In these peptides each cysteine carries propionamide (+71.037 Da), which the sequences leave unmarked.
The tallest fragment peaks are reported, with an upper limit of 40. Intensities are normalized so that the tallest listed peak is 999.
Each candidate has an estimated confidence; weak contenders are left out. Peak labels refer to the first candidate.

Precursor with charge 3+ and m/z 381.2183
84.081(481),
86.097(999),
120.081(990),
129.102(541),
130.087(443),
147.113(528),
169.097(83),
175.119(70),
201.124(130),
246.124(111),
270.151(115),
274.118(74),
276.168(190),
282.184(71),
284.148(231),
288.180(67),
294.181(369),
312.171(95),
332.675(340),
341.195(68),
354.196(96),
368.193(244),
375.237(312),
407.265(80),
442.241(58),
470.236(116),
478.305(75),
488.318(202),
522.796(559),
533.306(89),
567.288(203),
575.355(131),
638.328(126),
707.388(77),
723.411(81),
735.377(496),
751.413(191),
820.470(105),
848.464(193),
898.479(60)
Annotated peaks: 147.113 -> y1 +K | 294.181 -> y2 +F | 407.265 -> y3 +I | 478.305 -> y4 +A | 575.355 -> y5 +P | 288.180 -> y5++ | 522.796 -> y9++ | 341.195 -> b3 +PSR | 567.288 -> b5 +PE | 284.148 -> b5++ | 332.675 -> b6++ +P | 735.377 -> b7 +A | 368.193 -> b7++ | 848.464 -> b8 +I | 129.102 -> y1-H2O | 130.087 -> y1-NH3 | 276.168 -> y2-H2O | 707.388 -> a7 | 820.470 -> a8 | 169.097 -> int PA | 282.184 -> int PAI | 470.236 -> int SRPE | 84.081 -> Imm-K-NH3 | 86.097 -> Imm-L/I | 120.081 -> Imm-F
Peptide matches: {"PSRPEPAIFK": 0.99}
Chemical formula: C53H84N14O14
Calculated mass: 1140.6291 Da
Intensity explained: 81%
Backbone bonds with an ion: 7 of 9
Neutral mass: 1140.633 Da
Specificity: one end was not made by the enzyme
Stretches of unproven order: S2-R3, P4-E5

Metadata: The material is from Bos taurus. Experimental condition: strain: German Holstein; material: kidney cortex and medulla; medium: total mixed ration, 15% crude protein. Proteolytic enzyme: trypsin. Run on Q Exactive HF.